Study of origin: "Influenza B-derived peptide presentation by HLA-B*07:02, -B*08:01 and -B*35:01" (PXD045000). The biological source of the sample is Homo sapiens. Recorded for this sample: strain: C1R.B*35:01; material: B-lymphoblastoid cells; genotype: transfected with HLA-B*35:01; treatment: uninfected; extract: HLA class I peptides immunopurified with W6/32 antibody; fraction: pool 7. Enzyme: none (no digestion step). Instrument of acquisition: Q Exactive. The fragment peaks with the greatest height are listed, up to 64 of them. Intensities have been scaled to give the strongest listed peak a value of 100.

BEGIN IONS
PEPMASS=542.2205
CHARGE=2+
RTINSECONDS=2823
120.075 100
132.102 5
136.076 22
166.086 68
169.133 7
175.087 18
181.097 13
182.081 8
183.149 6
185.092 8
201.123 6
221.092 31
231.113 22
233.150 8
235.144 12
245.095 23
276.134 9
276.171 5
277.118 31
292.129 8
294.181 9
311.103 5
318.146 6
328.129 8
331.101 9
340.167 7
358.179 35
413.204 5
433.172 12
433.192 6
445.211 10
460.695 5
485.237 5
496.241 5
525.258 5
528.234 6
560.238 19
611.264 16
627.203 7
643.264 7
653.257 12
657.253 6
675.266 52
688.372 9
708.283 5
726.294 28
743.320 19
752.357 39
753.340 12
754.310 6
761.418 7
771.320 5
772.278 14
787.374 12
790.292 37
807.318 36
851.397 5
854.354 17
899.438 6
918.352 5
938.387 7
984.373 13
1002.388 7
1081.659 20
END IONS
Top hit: M(+15.99)PLSDDDQF [firm]
PTMs: oxidation on M1 | Theoretical neutral mass: 1082.4226 Da | Error: +3.5 ppm | Matched intensity: 43% | Bond coverage: 7 of 8 | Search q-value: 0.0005 | Protein: A-kinase anchor protein 1, mitochondrial (AKAP1, Q92667) | Protein positions: 830-838 | Species: Homo sapiens
Marked peaks: y1+ at 166.086 | b2+ at 245.095 | b3+ at 358.179 | b4+ at 445.211 | b5+ at 560.238 | b6+ at 675.266 | b7+ at 790.292 | b8+ at 918.352 | y2-H2O+ at 276.134 | y2-NH3+ at 277.118 | b2-CH4SO+ at 181.097 | b3-CH4SO+ at 294.181 | b3-H2O+ at 340.167 | b5-CH4SO+ at 496.241 | b6-CH4SO+ at 611.264 | b6-H2O+ at 657.253 | b7-CH4SO+ at 726.294 | b7-H2O+ at 772.278 | b8-CH4SO+ at 854.354 | internal PLSD at 413.204 | internal PLSDD at 528.234